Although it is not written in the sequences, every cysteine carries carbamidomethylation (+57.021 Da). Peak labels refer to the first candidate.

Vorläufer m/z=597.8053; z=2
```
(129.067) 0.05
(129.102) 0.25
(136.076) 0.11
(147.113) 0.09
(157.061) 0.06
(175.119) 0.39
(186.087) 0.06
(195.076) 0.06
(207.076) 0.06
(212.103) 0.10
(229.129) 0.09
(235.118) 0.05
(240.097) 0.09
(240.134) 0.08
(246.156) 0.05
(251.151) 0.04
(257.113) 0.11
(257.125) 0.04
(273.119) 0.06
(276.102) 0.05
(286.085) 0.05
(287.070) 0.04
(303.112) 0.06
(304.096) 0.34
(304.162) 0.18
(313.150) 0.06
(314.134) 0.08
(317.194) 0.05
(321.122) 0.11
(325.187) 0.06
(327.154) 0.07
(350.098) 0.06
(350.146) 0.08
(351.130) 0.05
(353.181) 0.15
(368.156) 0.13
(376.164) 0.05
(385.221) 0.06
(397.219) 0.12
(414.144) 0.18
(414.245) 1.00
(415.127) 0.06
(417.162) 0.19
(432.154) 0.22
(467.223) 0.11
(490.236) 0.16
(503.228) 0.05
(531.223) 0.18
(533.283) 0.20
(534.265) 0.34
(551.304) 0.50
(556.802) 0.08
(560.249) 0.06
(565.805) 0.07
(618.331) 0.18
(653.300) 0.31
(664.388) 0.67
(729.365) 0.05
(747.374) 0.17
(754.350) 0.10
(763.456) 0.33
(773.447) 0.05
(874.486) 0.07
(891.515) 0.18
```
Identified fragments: 175.119 y1, 229.129 y2-NH3, 235.118 internal-HP, 240.134 internal-PAA, 246.156 y2, 251.151 internal-LH, 276.102 a2, 286.085 b2-H2O, 287.070 b2-NH3, 304.096 b2, 317.194 y3, 397.219 y4-NH3, 414.144 b3-H2O, 414.245 y4, 415.127 b3-NH3, 432.154 b3, 503.228 a4, 531.223 b4, 551.304 y5, 664.388 y6, 763.456 y7, 874.486 y8-NH3, 891.515 y8
Candidate peptides:
  (+43.01)-Q(+0.98)MQVLHPAAR 99%
Modifications: carbamylation on the N-terminus and deamidation on Q1 | Molecular formula: C50H83N17O15S | Error: -1.2 ppm | Share of listed intensity explained: 52% | Bonds covered: 8 of 9 | From protein: T-complex protein 1 subunit delta (CCT4, P50991) | Location: 80-89 | Taxon: Homo sapiens | Observed mass: 1193.596 Da

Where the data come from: Source species: Homo sapiens. Sample details: clinical group: histologically normal; time: fetal; material: gut; extract: basic reversed-phase peptide fractionation; method: basic reversed-phase fractionation, LTQ Orbitrap Elite; fraction: 05. The sample was digested using trypsin. These are HCD spectra.